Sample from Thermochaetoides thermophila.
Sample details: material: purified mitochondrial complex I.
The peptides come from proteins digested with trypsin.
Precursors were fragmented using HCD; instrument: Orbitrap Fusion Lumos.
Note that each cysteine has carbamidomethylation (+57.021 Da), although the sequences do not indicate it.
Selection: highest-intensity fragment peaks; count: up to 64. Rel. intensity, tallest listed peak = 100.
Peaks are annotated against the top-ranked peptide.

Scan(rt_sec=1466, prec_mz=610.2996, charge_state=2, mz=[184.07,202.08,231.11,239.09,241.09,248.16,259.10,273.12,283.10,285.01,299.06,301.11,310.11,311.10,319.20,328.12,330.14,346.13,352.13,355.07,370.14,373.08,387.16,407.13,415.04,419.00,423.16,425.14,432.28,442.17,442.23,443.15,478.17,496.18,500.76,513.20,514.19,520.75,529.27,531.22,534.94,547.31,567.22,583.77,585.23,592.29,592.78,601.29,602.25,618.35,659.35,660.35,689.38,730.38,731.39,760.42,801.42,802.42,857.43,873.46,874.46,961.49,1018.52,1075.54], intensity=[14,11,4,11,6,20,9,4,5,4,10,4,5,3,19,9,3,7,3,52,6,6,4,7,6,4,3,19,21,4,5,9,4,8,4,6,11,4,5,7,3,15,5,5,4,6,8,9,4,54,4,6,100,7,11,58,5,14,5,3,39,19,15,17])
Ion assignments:
689.38 y7
760.42 y8
618.35 y6
874.46 y9
432.28 y4
248.16 y2
961.49 y10
319.20 y3
1075.54 y12
547.31 y5
1018.52 y11
184.07 b3-H2O
202.08 b3
514.19 b7-NH3
328.12 b5-H2O
601.29 parent-H2O²⁺
443.15 b6-NH3
259.10 b4
346.13 b5
531.22 b7
513.20 b7-H2O
241.09 b4-H2O
857.43 y9-NH3
529.27 y12-H2O²⁺
442.17 b6-H2O
273.12 internal-SNA
500.76 y11-H2O²⁺
602.25 b8
585.23 b8-NH3
231.11 a4
330.14 internal-GSNA
Proposed peptide: GSGGSNAAADLATK
Assignment confidence: 0.99
Next best: none found
Elemental formula: C48H82N16O21
Matched intensity: 67%
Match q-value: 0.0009
From protein: Putative mitochondrial outer membrane beta-barrel protein (CTHT_0046540, G0S9N6)
Position in protein: 6-19
Species: Chaetomium thermophilum
Measured neutral mass: 1218.585 Da
Specificity: one end was not made by the enzyme